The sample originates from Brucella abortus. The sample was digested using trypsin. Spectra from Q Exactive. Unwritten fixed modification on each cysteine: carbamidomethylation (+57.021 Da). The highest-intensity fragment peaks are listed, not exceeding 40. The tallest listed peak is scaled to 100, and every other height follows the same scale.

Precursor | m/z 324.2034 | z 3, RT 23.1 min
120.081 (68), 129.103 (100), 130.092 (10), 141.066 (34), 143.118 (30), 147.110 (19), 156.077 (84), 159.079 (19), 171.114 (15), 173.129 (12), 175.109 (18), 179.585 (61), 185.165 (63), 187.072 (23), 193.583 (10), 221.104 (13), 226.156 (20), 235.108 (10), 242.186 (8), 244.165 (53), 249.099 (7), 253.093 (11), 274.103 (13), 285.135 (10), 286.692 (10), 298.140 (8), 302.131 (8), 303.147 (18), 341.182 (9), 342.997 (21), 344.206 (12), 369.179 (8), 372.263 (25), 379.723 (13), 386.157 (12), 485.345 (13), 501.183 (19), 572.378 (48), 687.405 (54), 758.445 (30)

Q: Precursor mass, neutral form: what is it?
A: The expression (m/z − 1.00728) × 3 evaluates to 969.588 Da.

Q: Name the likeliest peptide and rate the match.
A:
* LVADSLKPK 99%

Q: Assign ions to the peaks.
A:
147.110: y1
244.165: y2
372.263: y3
485.345: y4
572.378: y5
286.692: y5^2
687.405: y6
344.206: y6^2
758.445: y7
379.723: y7^2
129.103: y1-H2O
226.156: y2-H2O
185.165: a2
274.103: internal ADS